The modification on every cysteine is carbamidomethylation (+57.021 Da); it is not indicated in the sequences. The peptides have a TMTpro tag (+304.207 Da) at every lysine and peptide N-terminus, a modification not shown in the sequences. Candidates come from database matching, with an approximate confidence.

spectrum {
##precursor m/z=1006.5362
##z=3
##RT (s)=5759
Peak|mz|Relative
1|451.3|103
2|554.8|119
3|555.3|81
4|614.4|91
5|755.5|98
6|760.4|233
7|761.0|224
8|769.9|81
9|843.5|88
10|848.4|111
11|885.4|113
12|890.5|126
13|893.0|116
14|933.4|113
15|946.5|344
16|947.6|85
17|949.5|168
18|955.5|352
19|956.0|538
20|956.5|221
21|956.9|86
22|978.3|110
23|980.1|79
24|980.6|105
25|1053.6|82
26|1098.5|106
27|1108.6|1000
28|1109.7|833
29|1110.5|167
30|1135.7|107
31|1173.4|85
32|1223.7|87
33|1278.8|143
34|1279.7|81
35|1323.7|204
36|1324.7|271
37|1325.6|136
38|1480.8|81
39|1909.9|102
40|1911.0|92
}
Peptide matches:
* VVDEN[Deamidated]TFTITLNSGIPYYAYK (0.70)
Measured neutral mass: 3016.587 Da
Fragment annotation:
451.3 y1
614.4 y2
848.4 y4
1108.6 y6
554.8 y6^2
1278.8 y8
1324.7 b9
769.9 b11^2
1909.9 b15
955.5 b15^2
761.0 b11-18^2
946.5 b15-18^2 or b6-17
1109.7 y6 isotope
1279.7 y8 isotope
1325.6 b9 isotope
1911.0 b15 isotope

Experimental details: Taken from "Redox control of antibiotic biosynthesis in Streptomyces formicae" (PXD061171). Material from Streptomyces formicae was analysed. Experimental condition: material: whole-cell biomass; medium: SFM agar; time: 5 days growth. Digestion: trypsin. The measurements used Orbitrap Eclipse as the mass spectrometer and CID for fragmentation. MS2 resolution: low (0.5 m/z tolerance).